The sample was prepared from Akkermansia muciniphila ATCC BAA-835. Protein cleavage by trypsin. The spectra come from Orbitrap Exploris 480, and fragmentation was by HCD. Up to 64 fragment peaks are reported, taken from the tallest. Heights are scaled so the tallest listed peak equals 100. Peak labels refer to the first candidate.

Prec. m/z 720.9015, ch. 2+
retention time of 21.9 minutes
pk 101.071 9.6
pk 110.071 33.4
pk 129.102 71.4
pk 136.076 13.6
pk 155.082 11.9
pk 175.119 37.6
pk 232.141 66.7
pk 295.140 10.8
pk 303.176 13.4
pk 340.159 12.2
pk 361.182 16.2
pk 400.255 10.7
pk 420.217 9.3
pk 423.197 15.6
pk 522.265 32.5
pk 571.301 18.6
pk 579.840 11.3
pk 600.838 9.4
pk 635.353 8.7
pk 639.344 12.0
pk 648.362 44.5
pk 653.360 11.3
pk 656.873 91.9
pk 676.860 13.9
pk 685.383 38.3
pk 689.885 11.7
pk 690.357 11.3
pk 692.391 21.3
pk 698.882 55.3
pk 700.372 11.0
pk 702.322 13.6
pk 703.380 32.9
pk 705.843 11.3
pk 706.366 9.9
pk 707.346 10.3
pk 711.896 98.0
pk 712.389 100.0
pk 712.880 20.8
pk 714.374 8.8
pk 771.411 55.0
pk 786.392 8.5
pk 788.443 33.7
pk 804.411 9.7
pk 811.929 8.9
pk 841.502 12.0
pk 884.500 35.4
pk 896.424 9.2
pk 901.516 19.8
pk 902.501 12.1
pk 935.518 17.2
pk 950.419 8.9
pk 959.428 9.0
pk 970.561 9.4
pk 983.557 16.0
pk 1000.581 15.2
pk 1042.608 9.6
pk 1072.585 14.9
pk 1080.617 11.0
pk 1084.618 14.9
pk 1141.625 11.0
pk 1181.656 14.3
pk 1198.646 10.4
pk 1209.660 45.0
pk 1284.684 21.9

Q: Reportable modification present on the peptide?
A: No, there is none to report.

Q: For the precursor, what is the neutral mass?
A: 1439.788 Da, where the mass equals 2 times (m/z − 1.00728).

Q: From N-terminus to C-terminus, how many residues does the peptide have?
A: Residue count: 15.

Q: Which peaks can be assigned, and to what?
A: 175.119 y1 +R, 232.141 y2 +G, 361.182 y3 +E, 788.443 y7, 901.516 y8 +I, 1000.581 y9 +V, 579.840 y11++ +GT, 656.873 y13++ +PG, 685.383 y14++ +G, 340.159 b5, 653.360 b8 +TVI, 1080.617 b12, 1209.660 b13 +E, 771.411 y7-NH3, 884.500 y8-NH3, 983.557 y9-NH3, 1084.618 y10-NH3, 1141.625 y11-NH3, 1198.646 y12-NH3, 648.362 y13-NH3++, 676.860 y14-NH3++, 423.197 b6-H2O, 522.265 b7-H2O, 635.353 b8-H2O, 101.071 a2, 711.896 prec-H2O++, 712.389 prec-NH3++, 155.082 GP internal

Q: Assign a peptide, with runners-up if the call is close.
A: AGPGGTVIGTLREGR (confident, 99%)

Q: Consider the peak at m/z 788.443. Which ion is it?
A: m/z 788.443 is y7: the last 7 residues (GTLREGR), charge 1+.

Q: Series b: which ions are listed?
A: b5, b8, b12 and b13.